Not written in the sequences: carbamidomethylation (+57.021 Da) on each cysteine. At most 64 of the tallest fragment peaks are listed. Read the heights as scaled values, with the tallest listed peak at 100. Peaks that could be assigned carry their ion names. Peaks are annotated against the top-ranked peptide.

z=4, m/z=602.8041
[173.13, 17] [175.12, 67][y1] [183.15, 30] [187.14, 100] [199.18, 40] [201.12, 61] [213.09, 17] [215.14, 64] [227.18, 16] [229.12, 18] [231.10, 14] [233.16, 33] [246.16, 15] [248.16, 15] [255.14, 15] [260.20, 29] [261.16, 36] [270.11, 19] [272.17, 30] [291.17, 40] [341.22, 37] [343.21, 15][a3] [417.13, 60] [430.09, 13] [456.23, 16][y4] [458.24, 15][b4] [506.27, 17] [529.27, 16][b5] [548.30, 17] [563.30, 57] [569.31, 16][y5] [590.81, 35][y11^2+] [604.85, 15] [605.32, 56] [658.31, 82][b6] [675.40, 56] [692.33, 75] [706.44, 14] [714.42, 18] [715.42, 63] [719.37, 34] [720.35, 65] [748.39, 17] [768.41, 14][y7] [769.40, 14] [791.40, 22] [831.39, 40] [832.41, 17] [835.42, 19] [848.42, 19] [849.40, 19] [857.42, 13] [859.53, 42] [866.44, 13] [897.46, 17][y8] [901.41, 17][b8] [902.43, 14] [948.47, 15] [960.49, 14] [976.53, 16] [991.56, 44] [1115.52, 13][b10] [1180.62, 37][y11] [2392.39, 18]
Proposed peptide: RVDSAEWGVDLPSVEAQLGSHR
Match confidence: 0.99
Backbone bonds with an ion: 11 of 21
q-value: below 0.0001
Observed mass: 2407.187 Da
Order not fixed by the main ion series: R1-S4, W7-G8, V9-D10, P12-V14, A16-Q17, G19-H21

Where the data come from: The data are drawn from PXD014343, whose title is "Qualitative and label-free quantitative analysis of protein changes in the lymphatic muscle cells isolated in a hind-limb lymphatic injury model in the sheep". Sample source (organism): Ovis aries. Sample conditions: material: primary lymphatic muscle cells (cultured); medium: DMEM high glucose with 10% fetal bovine serum; pooling: cells pooled from three sheep by leg of origin. Proteins were subjected to digestion with trypsin. Mass spectrometer used: Q Exactive.